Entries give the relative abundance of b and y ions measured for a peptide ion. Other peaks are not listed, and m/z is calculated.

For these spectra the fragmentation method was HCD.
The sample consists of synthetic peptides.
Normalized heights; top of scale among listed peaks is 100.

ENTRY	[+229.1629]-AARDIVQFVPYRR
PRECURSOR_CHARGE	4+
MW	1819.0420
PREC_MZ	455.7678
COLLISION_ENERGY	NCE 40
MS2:
{492.295, 100} = b_7(2+)
{175.119, 54} = y_1
{428.266, 54} = b_6(2+)
{322.190, 41} = b_4(2+)
{591.336, 32} = y_4
{378.732, 28} = b_5(2+)
{296.172, 24} = y_4(2+)
{565.830, 18} = b_8(2+)
{483.269, 11} = y_7(2+)
{532.804, 10} = y_8(2+)
{549.317, 10} = b_12(3+)
{372.244, 7} = b_2
{264.676, 6} = b_3(2+)
{301.207, 6} = b_1
{983.584, 6} = b_7
{589.346, 5} = y_9(2+)
{855.525, 5} = b_6
{345.706, 4} = y_5(2+)
{419.240, 4} = y_6(2+)
{494.283, 4} = y_3
{615.364, 3} = b_9(2+)
{646.859, 3} = y_10(2+)
{643.372, 2} = b_4
{690.405, 2} = y_5
{756.457, 2} = b_5
{837.473, 2} = y_6
{247.645, 1} = y_3(2+)
{331.220, 1} = y_2
{965.532, 1} = y_7
//

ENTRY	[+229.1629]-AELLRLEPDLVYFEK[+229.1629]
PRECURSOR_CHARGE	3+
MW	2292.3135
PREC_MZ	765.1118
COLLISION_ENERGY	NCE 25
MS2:
{633.866, 100} = b_9(2+)
{1027.603, 49} = y_6
{527.827, 45} = b_7(2+)
{739.943, 39} = b_11(2+)
{815.450, 28} = y_4
{1239.682, 24} = y_8
{821.474, 22} = b_12(2+)
{652.387, 16} = y_3
{376.276, 14} = y_1
{895.008, 13} = b_13(2+)
{690.408, 11} = b_10(2+)
{959.530, 11} = b_14(2+)
{505.318, 9} = y_2
{932.543, 8} = y_13(2+)
{914.518, 7} = y_5
{406.763, 5} = b_5(2+)
{430.250, 4} = b_2
{620.345, 4} = y_8(2+)
{301.207, 3} = b_1
{408.229, 3} = y_4(2+)
{997.064, 3} = y_14(2+)
{1478.878, 3} = b_11
//

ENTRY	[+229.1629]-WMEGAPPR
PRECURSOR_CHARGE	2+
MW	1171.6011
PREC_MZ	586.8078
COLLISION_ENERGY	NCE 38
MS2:
{804.391, 100} = b_5
{733.354, 73} = b_4
{497.283, 66} = y_5
{369.224, 43} = y_3
{175.119, 42} = y_1
{416.250, 42} = b_1
{757.366, 40} = y_7
{676.333, 27} = b_3
{547.290, 21} = b_2
{626.326, 19} = y_6
{272.172, 10} = y_2
{440.262, 8} = y_4
{901.444, 4} = b_6
//

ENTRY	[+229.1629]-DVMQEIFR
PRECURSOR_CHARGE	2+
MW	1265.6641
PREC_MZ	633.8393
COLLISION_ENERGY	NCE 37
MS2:
{832.407, 100} = b_5
{175.119, 62} = y_1
{922.482, 59} = y_7
{575.306, 41} = b_3
{345.197, 40} = b_1
{703.365, 40} = b_4
{945.491, 34} = b_6
{435.271, 28} = y_3
{444.266, 25} = b_2
{823.413, 20} = y_6
{1092.560, 14} = b_7
{322.187, 10} = y_2
{692.373, 8} = y_5
{564.314, 5} = y_4
//

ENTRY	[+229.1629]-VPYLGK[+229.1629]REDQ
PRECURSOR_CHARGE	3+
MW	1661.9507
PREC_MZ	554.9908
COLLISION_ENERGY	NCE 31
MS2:
{667.867, 100} = y_9(2+)
{329.239, 38} = b_1
{589.355, 17} = b_3
{558.863, 10} = b_6(2+)
{147.076, 3} = y_1
{702.439, 3} = b_4
{262.103, 2} = y_2
{537.809, 2} = y_7(2+)
{758.948, 2} = b_9(2+)
{961.526, 2} = y_6
{1334.727, 2} = y_9
//

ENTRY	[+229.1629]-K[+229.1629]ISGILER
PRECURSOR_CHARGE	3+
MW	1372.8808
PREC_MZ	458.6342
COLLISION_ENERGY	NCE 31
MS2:
{175.119, 100} = y_1
{600.392, 96} = b_7(2+)
{479.328, 77} = b_5(2+)
{535.871, 68} = b_6(2+)
{422.786, 28} = b_4(2+)
{294.218, 22} = b_1(2+)
{674.383, 20} = y_6
{350.760, 15} = b_2(2+)
{787.467, 14} = y_7
{394.276, 11} = b_3(2+)
{957.650, 5} = b_5
{417.246, 3} = y_3
{304.162, 2} = y_2
{844.566, 2} = b_4
//

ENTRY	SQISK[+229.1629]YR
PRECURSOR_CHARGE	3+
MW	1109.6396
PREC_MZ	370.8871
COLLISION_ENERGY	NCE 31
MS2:
{448.282, 100} = y_5(2+)
{391.740, 54} = y_4(2+)
{216.098, 20} = b_2
{175.119, 15} = y_1
{512.311, 7} = y_6(2+)
{348.224, 5} = y_3(2+)
{338.182, 4} = y_2
//

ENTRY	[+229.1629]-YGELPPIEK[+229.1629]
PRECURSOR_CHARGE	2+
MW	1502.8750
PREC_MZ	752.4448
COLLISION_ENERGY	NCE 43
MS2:
{579.298, 100} = b_3
{812.508, 43} = y_5
{376.276, 32} = y_1
{692.382, 26} = b_4
{715.455, 25} = y_4
{505.318, 22} = y_2
{450.255, 21} = b_2
{393.234, 18} = b_1
{618.402, 7} = y_3
{789.434, 5} = b_5
{358.231, 3} = y_4(2+)
{406.758, 3} = y_5(2+)
{925.592, 2} = y_6
//

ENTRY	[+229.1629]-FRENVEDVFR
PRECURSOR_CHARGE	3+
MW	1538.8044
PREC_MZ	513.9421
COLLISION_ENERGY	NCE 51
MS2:
{175.119, 100} = y_1
{421.256, 47} = y_3
{377.239, 33} = b_1
{322.187, 20} = y_2
{560.285, 18} = b_7(2+)
{388.716, 17} = b_4(2+)
{536.283, 16} = y_4
{267.173, 10} = b_2(2+)
{502.772, 9} = b_6(2+)
{665.325, 9} = y_5
{331.695, 6} = b_3(2+)
{776.425, 4} = b_4
{438.250, 3} = b_5(2+)
{662.382, 3} = b_3
{878.437, 3} = y_7
{1119.563, 3} = b_7
{533.340, 2} = b_2
{764.394, 2} = y_6
{1007.479, 2} = y_8
//